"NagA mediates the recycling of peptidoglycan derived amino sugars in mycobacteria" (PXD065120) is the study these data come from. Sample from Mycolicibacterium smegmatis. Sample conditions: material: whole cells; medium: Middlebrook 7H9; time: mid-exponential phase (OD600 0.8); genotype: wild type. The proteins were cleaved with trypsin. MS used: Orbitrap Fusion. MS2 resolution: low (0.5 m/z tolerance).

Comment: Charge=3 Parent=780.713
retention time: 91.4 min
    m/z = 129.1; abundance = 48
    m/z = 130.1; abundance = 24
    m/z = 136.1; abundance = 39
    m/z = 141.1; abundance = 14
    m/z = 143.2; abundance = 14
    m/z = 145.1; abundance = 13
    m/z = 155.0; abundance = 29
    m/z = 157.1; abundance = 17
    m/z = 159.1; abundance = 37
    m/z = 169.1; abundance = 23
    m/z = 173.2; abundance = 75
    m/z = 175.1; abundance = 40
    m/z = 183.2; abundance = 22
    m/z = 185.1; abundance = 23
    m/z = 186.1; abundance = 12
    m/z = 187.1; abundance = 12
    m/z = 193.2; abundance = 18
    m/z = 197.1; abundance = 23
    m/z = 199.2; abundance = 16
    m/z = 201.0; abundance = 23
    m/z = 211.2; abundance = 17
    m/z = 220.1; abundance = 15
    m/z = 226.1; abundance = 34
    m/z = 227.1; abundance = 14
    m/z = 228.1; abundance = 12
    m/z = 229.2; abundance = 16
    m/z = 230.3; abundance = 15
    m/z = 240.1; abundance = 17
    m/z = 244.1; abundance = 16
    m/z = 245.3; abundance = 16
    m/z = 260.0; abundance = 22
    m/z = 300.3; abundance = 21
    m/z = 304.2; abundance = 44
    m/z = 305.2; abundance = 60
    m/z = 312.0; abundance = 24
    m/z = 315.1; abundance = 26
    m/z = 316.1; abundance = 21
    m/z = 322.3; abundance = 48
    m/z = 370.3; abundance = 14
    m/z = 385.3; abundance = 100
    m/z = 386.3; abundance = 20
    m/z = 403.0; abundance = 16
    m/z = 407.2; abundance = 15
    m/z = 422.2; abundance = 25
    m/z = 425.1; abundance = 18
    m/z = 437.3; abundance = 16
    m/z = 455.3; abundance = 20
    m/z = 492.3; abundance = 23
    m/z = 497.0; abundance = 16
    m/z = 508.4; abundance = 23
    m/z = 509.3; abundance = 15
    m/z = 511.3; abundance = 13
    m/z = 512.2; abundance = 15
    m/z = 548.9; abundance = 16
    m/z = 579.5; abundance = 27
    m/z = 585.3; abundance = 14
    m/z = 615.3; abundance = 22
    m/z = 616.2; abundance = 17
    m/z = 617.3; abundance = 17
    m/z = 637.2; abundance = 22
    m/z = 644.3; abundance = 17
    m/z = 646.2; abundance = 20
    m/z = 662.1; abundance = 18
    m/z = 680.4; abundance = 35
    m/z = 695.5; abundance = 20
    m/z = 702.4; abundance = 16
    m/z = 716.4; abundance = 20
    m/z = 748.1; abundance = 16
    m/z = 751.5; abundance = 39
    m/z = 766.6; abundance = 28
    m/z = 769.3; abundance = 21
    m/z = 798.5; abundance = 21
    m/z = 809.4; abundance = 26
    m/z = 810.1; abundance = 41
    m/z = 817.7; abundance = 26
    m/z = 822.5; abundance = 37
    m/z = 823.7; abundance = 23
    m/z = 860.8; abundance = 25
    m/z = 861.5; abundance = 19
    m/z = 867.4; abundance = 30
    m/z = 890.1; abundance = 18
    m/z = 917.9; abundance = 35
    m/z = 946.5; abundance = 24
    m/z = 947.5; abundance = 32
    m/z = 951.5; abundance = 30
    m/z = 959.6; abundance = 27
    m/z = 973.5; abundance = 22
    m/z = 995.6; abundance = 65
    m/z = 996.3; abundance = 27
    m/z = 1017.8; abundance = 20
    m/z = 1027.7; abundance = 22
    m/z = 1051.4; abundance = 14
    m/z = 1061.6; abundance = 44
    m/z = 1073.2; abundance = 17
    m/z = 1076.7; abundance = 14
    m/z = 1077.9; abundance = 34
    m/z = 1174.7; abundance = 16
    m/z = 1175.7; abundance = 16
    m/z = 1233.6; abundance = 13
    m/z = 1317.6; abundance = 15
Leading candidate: SDPFVRWEDGTVEAATAAYVR
How sure: 0.99
Alternative assignments: none in contention
Molecular formula: C104H154N28O34
Monoisotopic mass: 2339.1182 Da
Bonds covered: 11 of 20
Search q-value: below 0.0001
Order taken from the database: S1-P3, V5-R6, W7-V12, Y19-V20
Fragment assignments: 136.1 Y immonium, 159.1 W immonium, 175.1 y1, 185.1 b2-H2O, 300.3 b3, 437.3 y3, 508.4 y4, 579.5 y5, 680.4 y6, 695.5 b12²⁺, 702.4 b6, 751.5 y7, 822.5 y8, 823.7 y8 iso1, 947.5 y17²⁺, 951.5 y9